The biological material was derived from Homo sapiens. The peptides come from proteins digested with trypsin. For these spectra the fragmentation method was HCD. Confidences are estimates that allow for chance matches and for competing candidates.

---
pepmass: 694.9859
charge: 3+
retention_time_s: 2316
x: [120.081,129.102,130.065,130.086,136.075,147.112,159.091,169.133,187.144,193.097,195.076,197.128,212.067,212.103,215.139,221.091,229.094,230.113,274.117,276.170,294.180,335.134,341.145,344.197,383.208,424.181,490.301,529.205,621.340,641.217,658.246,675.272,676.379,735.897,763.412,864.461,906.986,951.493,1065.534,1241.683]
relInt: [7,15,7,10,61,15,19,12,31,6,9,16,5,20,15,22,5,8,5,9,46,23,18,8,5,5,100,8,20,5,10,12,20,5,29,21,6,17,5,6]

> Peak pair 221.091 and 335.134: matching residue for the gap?
A gap of 114.043 fits asparagine (N), residue mass 114.043.

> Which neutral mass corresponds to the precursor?
2081.936 Da, where the mass equals 3 times (m/z − 1.00728).

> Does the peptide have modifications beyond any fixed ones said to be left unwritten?
No, none to report.

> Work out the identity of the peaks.
Imm-F at 120.08 | y1-H2O at 129.10 | y1-NH3 at 130.09 | Imm-Y at 136.08 | y1 at 147.11 | Imm-W at 159.09 | a2 at 193.10 | y3²⁺ at 197.13 | int(NP) at 212.10 | b2 at 221.09 | int(NN) at 229.09 | int(TQ) at 230.11 | int(SW) at 274.12 | y2-H2O at 276.17 | y2 at 294.18 | b3 at 335.13 | int(PNE) at 341.15 | int(PVF) at 344.20 | int(WPV) at 383.21 | y4 at 490.30 | b5-NH3 at 529.21 | b6-NH3 at 658.25 | b6 at 675.27 | y5 at 676.38 | y6 at 763.41 | y7 at 864.46 | y8 at 951.49 | y9 at 1065.53

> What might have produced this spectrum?
YGNPNETQNNSTSWPVFK
Est. probability: 0.99
Other candidates: nothing close

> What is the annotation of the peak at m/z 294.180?
m/z 294.180 is y2: the last 2 residues (FK), charge 1+.